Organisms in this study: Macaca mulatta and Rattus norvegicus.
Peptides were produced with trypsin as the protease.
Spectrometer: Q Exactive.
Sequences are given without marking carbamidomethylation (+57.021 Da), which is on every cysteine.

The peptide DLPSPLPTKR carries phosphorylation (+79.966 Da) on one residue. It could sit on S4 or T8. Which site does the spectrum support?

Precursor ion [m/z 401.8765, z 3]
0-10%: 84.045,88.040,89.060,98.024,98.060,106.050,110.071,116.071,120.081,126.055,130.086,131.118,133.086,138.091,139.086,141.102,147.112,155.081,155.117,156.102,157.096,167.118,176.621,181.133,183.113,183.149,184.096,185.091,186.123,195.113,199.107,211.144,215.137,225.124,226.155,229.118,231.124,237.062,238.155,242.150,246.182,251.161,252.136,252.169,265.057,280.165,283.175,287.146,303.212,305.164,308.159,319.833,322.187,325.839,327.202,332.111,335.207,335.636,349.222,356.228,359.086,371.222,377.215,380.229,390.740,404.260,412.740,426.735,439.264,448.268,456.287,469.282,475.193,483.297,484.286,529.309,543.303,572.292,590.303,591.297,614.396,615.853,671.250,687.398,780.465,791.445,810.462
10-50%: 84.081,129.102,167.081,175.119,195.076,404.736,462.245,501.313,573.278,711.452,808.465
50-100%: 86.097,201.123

It sits on S4: DLPS(+79.97)PLPTKR. It is S4, and not T8, that fits y4++ at 251.161, y4+ at 501.313 and y6+ at 711.452.

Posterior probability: 99%
Peak identities: 175.12 (y1+), 303.21 (y2+), 404.26 (y3+), 501.31 (y4+), 251.16 (y4++), 614.40 (y5+), 711.45 (y6+), 356.23 (y6++), 325.84 (y8+++), 229.12 (b2+), 484.29 (y4-NH3+), 780.47 (y7-H3PO4+), 390.74 (y7-H3PO4++), 439.26 (y8-H3PO4++), 308.16 (b3-H2O+), 88.04 (a1+), 201.12 (a2+), 183.15 (internal LP-CO), 199.11 (internal PT), 211.14 (internal LP), 237.06 (internal PS(+79.97)-CO), 265.06 (internal PS(+79.97)), 327.20 (internal PTK), 475.19 (internal LPS(+79.97)P), 84.08 (imm(K-NH3)), 86.10 (imm(L/I))